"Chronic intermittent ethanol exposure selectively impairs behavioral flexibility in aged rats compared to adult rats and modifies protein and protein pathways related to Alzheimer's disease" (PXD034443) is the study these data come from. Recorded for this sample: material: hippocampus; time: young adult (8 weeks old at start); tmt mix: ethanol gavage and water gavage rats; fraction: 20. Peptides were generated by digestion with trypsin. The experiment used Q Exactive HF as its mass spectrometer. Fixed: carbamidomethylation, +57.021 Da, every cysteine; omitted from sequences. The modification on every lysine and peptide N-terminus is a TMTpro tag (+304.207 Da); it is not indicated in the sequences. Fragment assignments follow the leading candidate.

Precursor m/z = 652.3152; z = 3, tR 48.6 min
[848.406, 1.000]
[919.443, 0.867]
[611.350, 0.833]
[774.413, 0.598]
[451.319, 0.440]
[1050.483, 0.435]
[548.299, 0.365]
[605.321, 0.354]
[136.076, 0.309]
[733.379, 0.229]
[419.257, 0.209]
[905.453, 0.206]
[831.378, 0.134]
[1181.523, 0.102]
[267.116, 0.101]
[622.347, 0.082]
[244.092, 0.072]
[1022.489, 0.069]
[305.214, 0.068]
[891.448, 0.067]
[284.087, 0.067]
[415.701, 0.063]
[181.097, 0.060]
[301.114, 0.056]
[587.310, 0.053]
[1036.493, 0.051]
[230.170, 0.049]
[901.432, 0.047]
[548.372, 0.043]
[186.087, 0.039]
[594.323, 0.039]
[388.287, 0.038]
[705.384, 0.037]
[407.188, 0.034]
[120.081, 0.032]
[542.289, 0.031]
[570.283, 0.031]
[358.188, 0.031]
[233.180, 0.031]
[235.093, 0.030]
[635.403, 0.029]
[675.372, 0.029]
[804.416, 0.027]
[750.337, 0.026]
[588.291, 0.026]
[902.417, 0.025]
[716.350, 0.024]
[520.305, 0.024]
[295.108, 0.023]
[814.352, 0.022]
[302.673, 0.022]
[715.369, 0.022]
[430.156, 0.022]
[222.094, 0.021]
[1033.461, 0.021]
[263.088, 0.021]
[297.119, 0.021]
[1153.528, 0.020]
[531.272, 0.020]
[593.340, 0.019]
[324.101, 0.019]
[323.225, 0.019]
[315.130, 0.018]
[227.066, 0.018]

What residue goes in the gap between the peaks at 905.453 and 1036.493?
Observed difference: 131.040. Matching residue: methionine (M). Residue mass: 131.040.

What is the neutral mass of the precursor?
Taking the proton mass 1.00728 off the m/z and then multiplying by 3 gives 1953.924 Da.

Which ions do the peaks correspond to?
y1+ +K at 451.319, y2+ +C at 611.350, y3+ +Y at 774.413, y4+ +M at 905.453, y5+ +M at 1036.493, b1+ +N at 419.257, b2+ +E at 548.299, b3+ +G at 605.321, b4+ +Q at 733.379, b5+ +D at 848.406, b6+ +A at 919.443, b7+ +M at 1050.483, b8+ +M at 1181.523, y2-H2O+ at 593.340, y2-NH3+ at 594.323, b2-NH3+ at 531.272, b3-H2O+ at 587.310, b3-NH3+ at 588.291, b4-H2O+ at 715.369, b4-NH3+ at 716.350, b5-NH3+ at 831.378, b6-H2O+ at 901.432, b6-NH3+ at 902.417, b7-NH3+ at 1033.461, a2+ at 520.305, a4+ at 705.384, a6+ at 891.448, a7+ at 1022.489, a8+ at 1153.528, int GQ at 186.087, int MM-CO at 235.093, int QD at 244.092, int MM at 263.088, int EGQ-H2O at 297.119, int GQD at 301.114, int EGQ at 315.130, int YC at 324.101, int EGQD at 430.156, immonium Y at 136.076, intact tag at 305.214

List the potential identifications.
NEGQDAMMYCK 0.99

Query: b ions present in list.
b1, b2, b3, b4, b5, b6, b7 and b8.

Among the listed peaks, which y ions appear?
y1, y2, y3, y4 and y5.